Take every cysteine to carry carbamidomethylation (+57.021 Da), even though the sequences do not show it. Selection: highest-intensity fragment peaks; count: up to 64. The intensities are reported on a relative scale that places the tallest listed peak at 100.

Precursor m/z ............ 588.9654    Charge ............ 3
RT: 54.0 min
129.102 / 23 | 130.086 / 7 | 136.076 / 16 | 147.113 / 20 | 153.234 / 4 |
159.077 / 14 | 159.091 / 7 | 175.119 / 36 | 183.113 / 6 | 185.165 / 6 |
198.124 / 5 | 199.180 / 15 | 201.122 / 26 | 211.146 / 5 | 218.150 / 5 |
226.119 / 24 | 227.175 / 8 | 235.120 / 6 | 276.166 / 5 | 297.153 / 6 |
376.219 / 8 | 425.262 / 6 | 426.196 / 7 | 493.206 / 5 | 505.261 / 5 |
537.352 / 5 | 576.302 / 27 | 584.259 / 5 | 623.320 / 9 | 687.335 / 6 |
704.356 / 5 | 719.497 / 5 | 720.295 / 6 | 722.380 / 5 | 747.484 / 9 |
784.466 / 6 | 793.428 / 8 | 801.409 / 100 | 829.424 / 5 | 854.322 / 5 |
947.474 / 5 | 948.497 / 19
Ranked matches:
- TGGNYASSLLPQAEASAK, probability 99%
Modifications: none
Chemical formula: C75H121N21O28
Monoisotopic mass: 1763.8690 Da
Precursor mass error: +3.0 ppm
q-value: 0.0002
Observed mass: 1763.874 Da
Order not shown by the fragments: T1-G2, G3-Y5, A6-L10, A15-S16
Annotated peaks:
y1-H2O+ 129.102
y1-NH3+ 130.086
imm Y 136.076
y1+ 147.113
b2+ 159.077
internal-PQ-CO 198.124
internal-LL-CO 199.180
y2-NH3+ 201.122
internal-LP 211.146
y2+ 218.150
internal-PQ 226.119
internal-LL 227.175
internal-PQA 297.153
y4+ 376.219
internal-PQAE 426.196
b5+ 493.206
y5+ 505.261
y6+ 576.302
y7-NH3+ 687.335
y7+ 704.356
b8-H2O+ 720.295
y8+ 801.409

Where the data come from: The material is from Microbacterium sp. The sample: strain: HG3. Digestion was done with trypsin. Spectra were acquired on Q Exactive HF.